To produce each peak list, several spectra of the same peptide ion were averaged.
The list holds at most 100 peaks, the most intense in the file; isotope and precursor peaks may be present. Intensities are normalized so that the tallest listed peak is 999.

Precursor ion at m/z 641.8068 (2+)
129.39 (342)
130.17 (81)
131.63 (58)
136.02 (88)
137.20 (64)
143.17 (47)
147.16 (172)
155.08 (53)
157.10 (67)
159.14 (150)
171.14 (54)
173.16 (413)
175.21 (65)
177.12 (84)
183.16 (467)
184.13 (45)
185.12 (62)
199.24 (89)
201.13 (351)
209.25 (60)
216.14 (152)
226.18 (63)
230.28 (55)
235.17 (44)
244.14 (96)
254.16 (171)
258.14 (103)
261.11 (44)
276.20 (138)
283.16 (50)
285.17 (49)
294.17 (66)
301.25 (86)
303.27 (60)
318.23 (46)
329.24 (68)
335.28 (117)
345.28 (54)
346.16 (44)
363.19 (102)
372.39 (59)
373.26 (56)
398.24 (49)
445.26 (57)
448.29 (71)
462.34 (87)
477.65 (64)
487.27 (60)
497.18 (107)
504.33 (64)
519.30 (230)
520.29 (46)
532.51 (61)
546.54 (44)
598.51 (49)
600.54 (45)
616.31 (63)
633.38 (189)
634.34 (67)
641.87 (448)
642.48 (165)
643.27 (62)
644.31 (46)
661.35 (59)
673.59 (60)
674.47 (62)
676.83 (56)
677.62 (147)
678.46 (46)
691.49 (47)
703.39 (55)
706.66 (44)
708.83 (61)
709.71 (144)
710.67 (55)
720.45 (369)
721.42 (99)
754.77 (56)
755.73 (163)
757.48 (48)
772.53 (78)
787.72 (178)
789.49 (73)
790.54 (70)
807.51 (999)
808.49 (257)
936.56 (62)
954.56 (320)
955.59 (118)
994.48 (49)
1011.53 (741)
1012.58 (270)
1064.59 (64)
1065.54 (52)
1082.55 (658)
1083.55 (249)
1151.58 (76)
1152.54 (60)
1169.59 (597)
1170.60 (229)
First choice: ISAGFSSNGWEK 0.99
Calculated mass: 1281.5990 Da; Matched intensity: 62%; Bond coverage: 11 of 11; Order taken from the database: none
Labelled peaks: {"147.16": "y_1", "159.14": "imm(W)", "173.16": "a_2", "183.16": "b_2-H2O", "201.13": "b_2", "244.14": "a_3", "254.16": "b_3-H2O", "258.14": "y_2-H2O", "276.20": "y_2", "301.25": "a_4", "329.24": "b_4", "445.26": "y_3-NH3", "448.29": "a_5", "462.34": "y_3", "519.30": "y_4", "520.29": "y_4 M+1", "616.31": "y_5-NH3", "633.38": "y_5", "634.34": "y_5 M+1", "703.39": "y_6-NH3", "720.45": "y_6", "721.42": "y_6 M+1", "789.49": "y_7-H2O", "807.51": "y_7", "808.49": "y_7 M+1", "936.56": "y_8-H2O", "954.56": "y_8", "955.59": "y_8 M+1", "994.48": "y_9-NH3", "1011.53": "y_9", "1012.58": "y_9 M+1", "1064.59": "y_10-H2O", "1082.55": "y_10", "1083.55": "y_10 M+1", "1151.58": "y_11-H2O", "1169.59": "y_11", "1170.60": "y_11 M+1"}

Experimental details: Sample: Zea mays. How were the ions fragmented? By HCD. Fragment m/z values are accurate only to about 0.5.